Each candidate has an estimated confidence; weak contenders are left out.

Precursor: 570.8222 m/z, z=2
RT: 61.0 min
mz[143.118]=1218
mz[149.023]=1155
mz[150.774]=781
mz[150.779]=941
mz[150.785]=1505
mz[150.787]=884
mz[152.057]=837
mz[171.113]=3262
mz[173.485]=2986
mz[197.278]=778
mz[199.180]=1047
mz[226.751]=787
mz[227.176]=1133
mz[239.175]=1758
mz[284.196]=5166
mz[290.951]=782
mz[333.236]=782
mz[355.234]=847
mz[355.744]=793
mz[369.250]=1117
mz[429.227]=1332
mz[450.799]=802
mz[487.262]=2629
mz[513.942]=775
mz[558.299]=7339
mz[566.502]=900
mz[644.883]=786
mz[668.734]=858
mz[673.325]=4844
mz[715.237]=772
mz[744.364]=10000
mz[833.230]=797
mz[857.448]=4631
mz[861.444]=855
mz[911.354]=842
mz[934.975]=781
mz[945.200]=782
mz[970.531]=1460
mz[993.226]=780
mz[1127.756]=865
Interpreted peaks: {"143.118": "a2", "171.113": "b2", "199.180": "int. LL-CO", "227.176": "int. LL", "284.196": "b3", "369.250": "int. ALLA", "429.227": "y8^2+", "487.262": "y4", "558.299": "y5", "673.325": "y6", "744.364": "y7", "857.448": "y8", "970.531": "y9"}
Match: VALLADAPNTR
Estimated confidence: confident, 99%
Modified residues: none
Chemical formula: C49H85N15O16
Error: -0.0 ppm
Bond coverage: 6 of 10
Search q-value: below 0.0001
Species: Chlamydomonas reinhardtii
Observed mass: 1139.630 Da
Residues the ladder does not order: V1-A2, P8-R11

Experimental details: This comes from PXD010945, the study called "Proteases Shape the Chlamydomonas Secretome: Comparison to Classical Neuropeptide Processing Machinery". The sample under study is from Chlamydomonas reinhardtii. Soluble mating secretome separated by SDS-PAGE, gel slices in-gel digested with trypsin; nanoUPLC C18 reversed-phase, 3-35% acetonitrile gradient, Orbitrap Fusion DDA; Mascot search. Conditions of this sample: material: soluble secretome of mating gametes; extract: SDS-PAGE gel slice, tryptic digest. Proteins were proteolysed with trypsin. The instrument in this experiment was Orbitrap Fusion.